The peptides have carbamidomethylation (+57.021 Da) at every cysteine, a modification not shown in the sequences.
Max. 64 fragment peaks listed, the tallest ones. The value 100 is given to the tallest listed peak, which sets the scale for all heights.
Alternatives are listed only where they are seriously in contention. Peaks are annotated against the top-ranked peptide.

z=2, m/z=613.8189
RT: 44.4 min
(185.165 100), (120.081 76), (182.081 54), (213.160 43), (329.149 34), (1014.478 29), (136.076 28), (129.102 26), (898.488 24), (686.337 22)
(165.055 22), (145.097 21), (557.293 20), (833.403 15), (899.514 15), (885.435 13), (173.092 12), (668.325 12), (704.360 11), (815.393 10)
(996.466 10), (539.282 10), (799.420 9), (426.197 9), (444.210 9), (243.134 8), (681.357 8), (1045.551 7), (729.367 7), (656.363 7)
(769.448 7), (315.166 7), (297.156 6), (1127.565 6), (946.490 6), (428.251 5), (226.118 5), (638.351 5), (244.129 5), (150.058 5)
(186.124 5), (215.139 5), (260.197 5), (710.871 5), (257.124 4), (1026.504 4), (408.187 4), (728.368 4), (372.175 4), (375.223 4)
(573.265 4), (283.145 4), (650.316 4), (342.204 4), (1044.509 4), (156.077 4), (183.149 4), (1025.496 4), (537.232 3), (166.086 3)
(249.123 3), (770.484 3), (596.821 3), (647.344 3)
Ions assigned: [(185.17, "a2"), (120.08, "Imm-F"), (182.08, "y1"), (213.16, "b2"), (329.15, "y2"), (1014.48, "y8"), (136.08, "Imm-Y"), (898.49, "b8"), (885.44, "y7"), (996.47, "y8-H2O"), (444.21, "internal-EGKE"), (243.13, "internal-LE"), (1045.55, "b9"), (656.36, "b6"), (769.45, "b7"), (315.17, "internal-EGK"), (297.16, "internal-EGK-H2O"), (1127.57, "y9"), (428.25, "internal-LEGK"), (638.35, "b6-H2O"), (186.12, "internal-GK"), (215.14, "internal-LE-CO"), (372.18, "internal-ELE"), (342.20, "b3")]
Leading candidate: VLEGKELEFY, 0.99
Molecular formula: C58H87N11O18
Mass error: +0.2 ppm
Explained intensity: 61%
Backbone bonds with an ion: 7 of 9
Protein match: Small ribosomal subunit protein eS8 (RPS8, P62241)
Position in protein: 189-198
Species: Homo sapiens
Measured neutral mass: 1225.623 Da
Residues whose order the peaks leave open: G4-E6

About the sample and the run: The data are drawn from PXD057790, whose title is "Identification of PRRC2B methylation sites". Sample from Homo sapiens. The sample: strain: HEK 293T; extract: chymotrypsin digest. Protein digestion was performed with chymotrypsin. MS instrument: Q Exactive | fragmentation: HCD.